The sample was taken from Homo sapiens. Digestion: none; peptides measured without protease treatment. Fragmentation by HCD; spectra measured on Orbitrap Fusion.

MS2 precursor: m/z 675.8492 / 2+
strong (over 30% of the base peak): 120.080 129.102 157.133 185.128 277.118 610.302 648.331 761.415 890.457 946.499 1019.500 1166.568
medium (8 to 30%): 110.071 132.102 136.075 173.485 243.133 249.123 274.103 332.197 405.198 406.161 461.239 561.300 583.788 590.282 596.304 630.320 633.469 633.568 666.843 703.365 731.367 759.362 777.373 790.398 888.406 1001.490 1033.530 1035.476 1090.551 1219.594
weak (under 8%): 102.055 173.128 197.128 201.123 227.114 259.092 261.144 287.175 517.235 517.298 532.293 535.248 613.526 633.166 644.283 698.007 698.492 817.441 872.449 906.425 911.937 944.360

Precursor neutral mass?
1349.684 Da, i.e. (m/z − 1.00728) × 2.

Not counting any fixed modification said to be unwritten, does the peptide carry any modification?
No, nothing to report.

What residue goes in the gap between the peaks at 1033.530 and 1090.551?
gap=57.021; residue=glycine (G); residue mass=57.021

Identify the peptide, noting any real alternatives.
ALFEEISRSGEL - secure

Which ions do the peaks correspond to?
132.10 = y1, 261.14 = y2, 405.20 = y4, 561.30 = y5, 648.33 = y6, 761.42 = y7, 890.46 = y8, 1019.50 = y9, 1166.57 = y10, 583.79 = y10++, 185.13 = b2, 332.20 = b3, 461.24 = b4, 590.28 = b5, 703.37 = b6, 790.40 = b7, 946.50 = b8, 1033.53 = b9, 1090.55 = b10, 1219.59 = b11, 610.30 = b11++, 243.13 = y2-H2O, 630.32 = y6-H2O, 872.45 = y8-H2O, 1001.49 = y9-H2O, 157.13 = a2, 666.84 = prec-H2O++, 173.13 = internal IS-CO, 201.12 = internal IS, 249.12 = internal FE-CO, 259.09 = internal EE, 274.10 = internal SGE, 277.12 = internal FE, 406.16 = internal FEE, 102.06 = E immonium, 120.08 = F immonium

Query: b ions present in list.
b2, b3, b4, b5, b6, b7, b8, b9, b10 and b11.